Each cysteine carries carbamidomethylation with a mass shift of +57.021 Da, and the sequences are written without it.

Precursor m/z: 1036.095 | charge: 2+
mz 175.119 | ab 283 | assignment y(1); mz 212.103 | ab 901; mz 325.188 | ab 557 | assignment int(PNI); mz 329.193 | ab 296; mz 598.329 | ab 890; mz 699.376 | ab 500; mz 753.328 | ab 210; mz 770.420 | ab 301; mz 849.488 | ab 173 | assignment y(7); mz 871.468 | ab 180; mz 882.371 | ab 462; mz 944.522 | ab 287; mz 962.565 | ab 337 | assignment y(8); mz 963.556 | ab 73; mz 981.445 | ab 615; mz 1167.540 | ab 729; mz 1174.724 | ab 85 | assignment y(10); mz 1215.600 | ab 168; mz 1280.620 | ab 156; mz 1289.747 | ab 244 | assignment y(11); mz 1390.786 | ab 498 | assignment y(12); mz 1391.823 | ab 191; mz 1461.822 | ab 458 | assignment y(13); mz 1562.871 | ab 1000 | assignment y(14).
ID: LAPNITATDLVLALTEFLR, probability 0.90
Modified residues: none
Calculated monoisotopic mass: 2070.1725 Da
Share of listed intensity explained: 38%
Protein: aconitate hydratase (acnA-II, Q88KF4)
Position in protein: 246-264
Taxon: Pseudomonas putida
Precursor neutral mass: 2070.175 Da

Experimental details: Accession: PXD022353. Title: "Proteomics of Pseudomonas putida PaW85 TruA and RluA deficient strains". Material from Pseudomonas putida KT2440 was analysed. Conditions of this sample: strain: PaW85 (KT2440 isogenic); material: whole cells; genotype: truA deletion; medium: M9 glucose + casamino acids; time: mid-log phase. Protease: trypsin. Data were collected on LTQ Orbitrap XL.